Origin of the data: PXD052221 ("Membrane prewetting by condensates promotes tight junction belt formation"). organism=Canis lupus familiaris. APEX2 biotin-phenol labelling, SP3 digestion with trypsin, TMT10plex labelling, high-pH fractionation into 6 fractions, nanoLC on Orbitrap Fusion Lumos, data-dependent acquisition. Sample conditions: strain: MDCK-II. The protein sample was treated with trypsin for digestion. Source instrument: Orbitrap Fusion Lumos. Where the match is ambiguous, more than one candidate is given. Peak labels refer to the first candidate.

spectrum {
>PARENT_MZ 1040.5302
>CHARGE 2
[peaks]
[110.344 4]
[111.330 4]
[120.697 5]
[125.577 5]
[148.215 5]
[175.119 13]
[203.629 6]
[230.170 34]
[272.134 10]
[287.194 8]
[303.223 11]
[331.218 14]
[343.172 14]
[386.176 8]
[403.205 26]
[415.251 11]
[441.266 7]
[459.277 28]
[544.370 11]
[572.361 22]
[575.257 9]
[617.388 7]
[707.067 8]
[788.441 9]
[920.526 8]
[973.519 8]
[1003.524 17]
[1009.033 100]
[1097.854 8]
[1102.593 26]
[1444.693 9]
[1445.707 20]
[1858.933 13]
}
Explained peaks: whole tag at 230.170 | b2 at 459.277 | y3 at 403.205 | b8 at 1102.593 | b3 at 572.361 | b7 at 1003.524 | b1 at 331.218 | y1 at 175.119 | a1 at 303.223 | a3 at 544.370 | y2-NH3 at 272.134 | b5 at 788.441 | y3-NH3 at 386.176 | b2-H2O at 441.266
First choice: [TMT6plex]-TQISETNVILSM[Oxidation]DNNR
Match confidence: 99%
Competing matches: none close
Chemical formula: C82[13C]4H147N24[15N]O32S
Calculated monoisotopic mass: 2079.0469 Da
Mass error: -0.5 ppm
Explained intensity: 49%
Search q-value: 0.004
Measured neutral mass: 2079.046 Da
Cleavage: one end was not made by the enzyme
Residues whose order the peaks leave open: S4-E5, T6-N7, I9-D13